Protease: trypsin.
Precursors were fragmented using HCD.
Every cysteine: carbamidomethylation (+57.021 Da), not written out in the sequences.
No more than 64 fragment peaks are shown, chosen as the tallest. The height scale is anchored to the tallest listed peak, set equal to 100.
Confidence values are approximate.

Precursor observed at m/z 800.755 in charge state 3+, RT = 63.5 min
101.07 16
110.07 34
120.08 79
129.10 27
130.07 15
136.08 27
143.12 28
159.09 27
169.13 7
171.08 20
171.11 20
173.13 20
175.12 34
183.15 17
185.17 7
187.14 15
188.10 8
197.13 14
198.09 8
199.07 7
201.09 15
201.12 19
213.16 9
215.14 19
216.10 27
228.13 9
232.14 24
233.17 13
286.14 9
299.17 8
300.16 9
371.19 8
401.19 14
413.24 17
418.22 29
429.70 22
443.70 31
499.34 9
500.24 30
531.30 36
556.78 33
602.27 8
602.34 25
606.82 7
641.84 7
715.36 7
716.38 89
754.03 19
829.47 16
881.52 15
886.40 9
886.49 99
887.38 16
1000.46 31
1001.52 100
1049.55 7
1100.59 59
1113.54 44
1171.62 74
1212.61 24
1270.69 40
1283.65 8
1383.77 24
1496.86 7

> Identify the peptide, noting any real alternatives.
QSSLGM[Oxidation]FHLLVAVDGINALWGR
Confidence: near certain, 99%

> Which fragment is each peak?
| m/z | ion |
|---|---|
| 101.07 | a1 |
| 110.07 | immonium H |
| 120.08 | immonium F |
| 143.12 | int. LG-CO |
| 159.09 | immonium W |
| 171.11 | int. LG |
| 173.13 | int. SL-CO |
| 175.12 | y1 |
| 185.17 | int. LV-CO |
| 188.10 | a2 |
| 198.09 | b2-H2O |
| 199.07 | b2-NH3 |
| 201.12 | int. SL |
| 213.16 | int. LV |
| 216.10 | b2 |
| 228.13 | int. IN |
| 232.14 | y2 |
| 286.14 | int. AVD |
| 299.17 | int. INA |
| 401.19 | y3-NH3 |
| 418.22 | y3 |
| 443.70 | b8-H2O(2+) |
| 500.24 | b9-H2O(2+) |
| 531.30 | y4 |
| 556.78 | b10-H2O(2+) |
| 602.34 | y5 |
| 641.84 | b12-H2O(2+) |
| 716.38 | y6 |
| 829.47 | y7 |
| 886.49 | y8 |
| 887.38 | b8-NH3 |
| 1000.46 | b9-NH3 |
| 1001.52 | y9 |
| 1100.59 | y10 |
| 1113.54 | b10-NH3 |
| 1171.62 | y11 |
| 1212.61 | b11-NH3 |
| 1270.69 | y12 |
| 1283.65 | b12-NH3 |
| 1383.77 | y13 |
| 1496.86 | y14 |

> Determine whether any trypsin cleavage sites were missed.
No, none.